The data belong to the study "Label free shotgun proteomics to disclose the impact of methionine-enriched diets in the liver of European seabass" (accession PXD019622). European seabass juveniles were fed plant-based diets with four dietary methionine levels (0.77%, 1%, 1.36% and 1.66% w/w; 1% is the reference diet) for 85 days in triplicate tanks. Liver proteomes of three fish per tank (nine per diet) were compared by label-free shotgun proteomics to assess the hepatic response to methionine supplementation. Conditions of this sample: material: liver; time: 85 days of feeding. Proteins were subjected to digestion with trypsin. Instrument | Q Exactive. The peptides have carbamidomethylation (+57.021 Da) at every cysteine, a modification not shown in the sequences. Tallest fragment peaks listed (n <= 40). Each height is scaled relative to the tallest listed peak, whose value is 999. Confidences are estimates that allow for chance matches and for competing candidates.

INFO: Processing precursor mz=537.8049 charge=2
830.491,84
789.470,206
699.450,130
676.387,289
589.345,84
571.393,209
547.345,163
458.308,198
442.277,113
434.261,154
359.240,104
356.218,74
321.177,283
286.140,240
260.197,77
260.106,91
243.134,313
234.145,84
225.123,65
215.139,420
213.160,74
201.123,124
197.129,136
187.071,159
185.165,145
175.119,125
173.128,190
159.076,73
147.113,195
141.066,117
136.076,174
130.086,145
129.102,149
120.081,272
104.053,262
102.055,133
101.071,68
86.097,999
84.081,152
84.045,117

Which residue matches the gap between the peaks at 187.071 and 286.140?
The spacing comes out at 99.069. That corresponds to valine (V), residue mass 99.068.

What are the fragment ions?
| m/z | ion |
|---|---|
| 147.113 | y1 |
| 234.145 | y2 |
| 321.177 | y3 |
| 434.261 | y4 |
| 547.345 | y5 |
| 676.387 | y6 |
| 789.470 | y7 |
| 187.071 | b2 |
| 286.140 | b3 |
| 129.102 | y1-H2O |
| 130.086 | y1-NH3 |
| 159.076 | a2 |
| 173.128 | IS-CO internal |
| 185.165 | VL-CO internal |
| 201.123 | IS internal |
| 213.160 | VL internal |
| 215.139 | LE-CO internal |
| 225.123 | LE-H2O internal |
| 243.134 | LE internal |
| 356.218 | LEI internal |
| 84.045 | imm. E-H2O |
| 84.081 | imm. K-NH3 |
| 86.097 | imm. L/I |
| 102.055 | imm. E |

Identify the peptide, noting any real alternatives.
ADVLEIISSK, 99%

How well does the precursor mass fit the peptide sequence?
Theoretical m/z 537.8057; mass error -1.5 ppm.

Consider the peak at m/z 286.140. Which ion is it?
At m/z 286.140: b3, corresponding to the first 3 residues (ADV), charge 1+.

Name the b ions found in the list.
b2 and b3.